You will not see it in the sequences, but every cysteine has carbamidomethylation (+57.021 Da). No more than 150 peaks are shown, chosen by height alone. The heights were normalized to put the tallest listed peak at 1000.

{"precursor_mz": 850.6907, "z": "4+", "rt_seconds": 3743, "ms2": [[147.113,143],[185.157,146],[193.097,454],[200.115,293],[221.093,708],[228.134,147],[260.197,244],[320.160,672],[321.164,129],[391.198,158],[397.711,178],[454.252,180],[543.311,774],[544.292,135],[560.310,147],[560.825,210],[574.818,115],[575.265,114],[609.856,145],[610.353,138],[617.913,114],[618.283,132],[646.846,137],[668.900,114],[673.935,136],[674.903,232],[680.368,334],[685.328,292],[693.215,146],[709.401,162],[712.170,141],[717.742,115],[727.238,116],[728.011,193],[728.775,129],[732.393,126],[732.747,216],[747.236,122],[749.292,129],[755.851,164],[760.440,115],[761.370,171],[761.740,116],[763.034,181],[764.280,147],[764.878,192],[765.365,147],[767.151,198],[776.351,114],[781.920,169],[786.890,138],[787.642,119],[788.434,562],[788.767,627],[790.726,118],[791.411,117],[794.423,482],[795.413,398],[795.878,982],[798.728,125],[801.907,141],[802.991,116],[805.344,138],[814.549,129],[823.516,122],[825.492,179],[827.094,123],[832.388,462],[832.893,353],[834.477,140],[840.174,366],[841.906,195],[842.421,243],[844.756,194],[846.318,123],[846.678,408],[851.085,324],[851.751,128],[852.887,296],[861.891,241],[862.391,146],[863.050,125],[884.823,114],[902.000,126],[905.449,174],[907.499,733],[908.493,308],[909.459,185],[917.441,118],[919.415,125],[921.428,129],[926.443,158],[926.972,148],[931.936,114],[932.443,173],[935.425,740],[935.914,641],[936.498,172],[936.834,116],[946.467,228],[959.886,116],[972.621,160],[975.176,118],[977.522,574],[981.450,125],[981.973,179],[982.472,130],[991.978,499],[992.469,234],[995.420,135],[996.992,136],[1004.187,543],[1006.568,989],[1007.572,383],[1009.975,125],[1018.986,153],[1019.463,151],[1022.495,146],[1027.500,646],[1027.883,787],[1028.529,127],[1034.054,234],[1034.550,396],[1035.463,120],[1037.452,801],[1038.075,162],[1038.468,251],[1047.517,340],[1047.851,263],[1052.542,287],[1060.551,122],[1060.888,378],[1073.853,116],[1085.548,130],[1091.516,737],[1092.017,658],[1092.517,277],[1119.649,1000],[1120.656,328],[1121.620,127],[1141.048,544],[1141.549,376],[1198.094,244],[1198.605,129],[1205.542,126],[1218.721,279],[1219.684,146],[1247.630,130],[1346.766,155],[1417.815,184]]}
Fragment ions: 147.113 (y(1) +K), 260.197 (y(2) +I), 543.311 (y(5) +PGE), 680.368 (y(6) +H), 794.423 (y(7) +N), 397.711 (y(7)(2+)), 907.499 (y(8) +L), 454.252 (y(8)(2+)), 1006.568 (y(9) +V), 1119.649 (y(10) +I), 1218.721 (y(11) +V), 609.856 (y(11)(2+)), 1346.766 (y(12) +Q), 1417.815 (y(13) +A), 1034.054 (y(19)(2+)), 788.434 (y(22)(3+) +PAK), 936.498 (y(26)(3+)), 1060.551 (y(30)(3+)), 221.093 (b(2) +GY), 320.160 (b(3) +V), 391.198 (b(4) +A), 1037.452 (b(10)), 1205.542 (b(12) +PA), 861.891 (b(17)(2+)), 935.425 (b(18)(2+) +F), 991.978 (b(19)(2+) +L), 685.328 (b(20)(3+) +A), 1091.516 (b(21)(2+) +Q), 728.011 (b(21)(3+)), 1141.048 (b(22)(2+) +V), 798.728 (b(23)(3+) +I), 1047.517 (b(30)(3+)), 852.887 (b(17)-18(2+)), 193.097 (a(2)), 228.134 (internal QV), 321.164 (b(3) 13C), 610.353 (y(11)(2+) 13C), 788.767 (y(22)(3+) 13C), 862.391 (b(17)(2+) 13C), 936.834 (y(26)(3+) 13C), 1007.572 (y(9) 13C), 1034.550 (y(19)(2+) 13C), 1047.851 (b(30)(3+) 13C), 1060.888 (y(30)(3+) 13C), 1092.017 (b(21)(2+) 13C), 1092.517 (b(21)(2+) 13C2), 1120.656 (y(10) 13C), 1141.549 (b(22)(2+) 13C)
Likeliest peptide: GYVASDSKNDPAKGCATFLAQVIVLNHPGEIK - 0.99
Chemical formula: C150H239N41O47S | Calculated monoisotopic mass: 3398.7293 Da | Precursor mass error: +1.3 ppm | Explained intensity: 47% | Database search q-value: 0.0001 | Source protein: Elongation factor 1-alpha (TGME49_286420, A0A125YKL3) | Residues: 309-340 | Order not fixed by the main ion series: G1-Y2, S5-D6, S7-D10, P11-A12, G14-T17, P28-E30

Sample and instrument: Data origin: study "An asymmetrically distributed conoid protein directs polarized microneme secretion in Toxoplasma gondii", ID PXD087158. The material is from Toxoplasma gondii ME49. The proteins underwent trypsin digestion.